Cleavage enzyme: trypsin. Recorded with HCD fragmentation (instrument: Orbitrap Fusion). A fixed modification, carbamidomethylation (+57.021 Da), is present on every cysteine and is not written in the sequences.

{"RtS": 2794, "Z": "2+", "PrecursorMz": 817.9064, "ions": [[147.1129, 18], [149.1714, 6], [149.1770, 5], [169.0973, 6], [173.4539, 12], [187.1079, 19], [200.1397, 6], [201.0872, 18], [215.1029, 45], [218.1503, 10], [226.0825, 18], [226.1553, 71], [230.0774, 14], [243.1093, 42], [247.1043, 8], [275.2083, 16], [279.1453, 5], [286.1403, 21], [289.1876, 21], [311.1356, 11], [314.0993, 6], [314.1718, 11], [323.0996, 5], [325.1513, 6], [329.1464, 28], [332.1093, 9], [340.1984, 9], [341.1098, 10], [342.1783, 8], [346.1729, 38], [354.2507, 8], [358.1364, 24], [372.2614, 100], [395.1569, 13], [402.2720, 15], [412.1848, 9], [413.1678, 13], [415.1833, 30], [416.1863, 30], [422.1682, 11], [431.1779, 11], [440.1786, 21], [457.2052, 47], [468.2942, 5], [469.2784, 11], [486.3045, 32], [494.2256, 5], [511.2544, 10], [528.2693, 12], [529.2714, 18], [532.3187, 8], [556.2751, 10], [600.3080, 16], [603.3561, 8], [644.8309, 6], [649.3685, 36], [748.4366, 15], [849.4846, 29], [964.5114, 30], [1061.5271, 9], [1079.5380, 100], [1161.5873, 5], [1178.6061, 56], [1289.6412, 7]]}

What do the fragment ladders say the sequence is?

The neutral mass calculated from the precursor m/z 817.9064 and charge 2+ is 1633.798 Da.

Reading the y ions from the C-terminus, with water plus a proton (19.018) as the start:
y1 147.1129: +128.0951 = K
y2 275.2083: +128.0954 = K
y3 372.2614: +97.0531 = P
y4 486.3045: +114.0431 = N
y5 649.3685: +163.0640 = Y
y6 748.4366: +99.0681 = V
y7 849.4846: +101.0480 = T
y8 964.5114: +115.0268 = D
y9 1079.5380: +115.0266 = D
y10 1178.6061: +99.0681 = V
Remaining mass between the last y ion and MH+: 456.20 = an unassigned stretch

b ladder, read from the N-terminal end, beginning with a proton (1.007):
b2 215.1029: +214.0956 = a mass that would fit D + V
b3 329.1464: +114.0435 = N
b4 457.2052: +128.0588 = Q
b5 556.2751: +99.0699 = V

Reading, N- to C-terminus: {214.0956}NQVDDTVYNPKK (unresolved stretches are given as masses).

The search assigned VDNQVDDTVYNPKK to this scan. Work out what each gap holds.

Gap 214.0956 -> VD (214.095)
Calculated mass 1633.795 Da; observed 1633.798 Da.

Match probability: 99%
Ions assigned: 147.11 [y1+]; 187.11 [a2+]; 215.10 [b2+]; 226.16 [int PK]; 230.08 [int DN]; 243.11 [int NQ]; 275.21 [y2+]; 311.14 [b3-H2O+]; 314.10 [int DDT-H2O]; 329.15 [b3+]; 332.11 [int DDT]; 340.20 [int NPK]; 342.18 [int NQV]; 354.25 [y3-H2O+]; 358.14 [int DNQ]; 372.26 [y3+]; 431.18 [int VDDT]; 440.18 [b4-NH3+]; 457.21 [b4+]; 468.29 [y4-H2O+]; 469.28 [y4-NH3+]; 486.30 [y4+]; 556.28 [b5+]; 644.83 [y11-H2O++]; 649.37 [y5+]; 748.44 [y6+]; 849.48 [y7+]; 964.51 [y8+]; 1061.53 [y9-H2O+]; 1079.54 [y9+]; 1161.59 [y10-NH3+]; 1178.61 [y10+]; 1289.64 [y11-NH3+]